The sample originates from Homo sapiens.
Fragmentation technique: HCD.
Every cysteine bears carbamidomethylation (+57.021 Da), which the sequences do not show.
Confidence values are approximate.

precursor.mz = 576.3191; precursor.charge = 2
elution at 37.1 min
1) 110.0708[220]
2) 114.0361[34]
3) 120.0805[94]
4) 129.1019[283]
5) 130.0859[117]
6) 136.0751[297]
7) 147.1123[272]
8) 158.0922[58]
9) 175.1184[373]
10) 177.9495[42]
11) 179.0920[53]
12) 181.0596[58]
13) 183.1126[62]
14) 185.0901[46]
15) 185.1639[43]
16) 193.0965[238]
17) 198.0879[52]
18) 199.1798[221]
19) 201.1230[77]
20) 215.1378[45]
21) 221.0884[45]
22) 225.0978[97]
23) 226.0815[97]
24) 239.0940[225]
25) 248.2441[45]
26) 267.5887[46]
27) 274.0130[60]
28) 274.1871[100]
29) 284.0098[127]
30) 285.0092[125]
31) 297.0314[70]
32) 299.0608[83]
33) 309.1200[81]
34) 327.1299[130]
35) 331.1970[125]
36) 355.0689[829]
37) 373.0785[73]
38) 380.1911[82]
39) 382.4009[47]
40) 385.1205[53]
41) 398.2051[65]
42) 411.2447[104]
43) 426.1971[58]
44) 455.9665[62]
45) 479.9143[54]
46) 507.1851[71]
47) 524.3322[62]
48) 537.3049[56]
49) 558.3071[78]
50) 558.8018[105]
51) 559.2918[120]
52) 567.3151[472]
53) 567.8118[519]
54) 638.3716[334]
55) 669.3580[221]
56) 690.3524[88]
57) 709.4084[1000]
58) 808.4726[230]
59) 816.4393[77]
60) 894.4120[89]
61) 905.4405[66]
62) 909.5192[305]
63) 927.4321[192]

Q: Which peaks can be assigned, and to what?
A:
175.1184	y(1)
274.1871	y(2)
411.2447	y(3)
524.3322	y(4)
638.3716	y(5)
709.4084	y(6)
808.4726	y(7)
909.5192	y(8)
158.0922	y(1)-NH3
225.0978	b(2)-H2O
226.0815	b(2)-NH3
327.1299	b(3)-NH3
426.1971	b(4)-NH3
567.3151	parent-H2O²⁺
183.1126	int. TV-H2O
201.1230	int. TV
110.0708	immonium H
567.8118	parent-H2O²⁺ 13C

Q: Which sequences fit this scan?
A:
* QNTVANLHVR	0.99

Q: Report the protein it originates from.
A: Secretory carrier-associated membrane protein 2 (SCAMP2, O15127), residues 107 to 116.

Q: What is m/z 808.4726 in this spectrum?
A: The annotation at m/z 808.4726 is y(7), which stands for the last 7 residues (VANLHVR), charge 1+.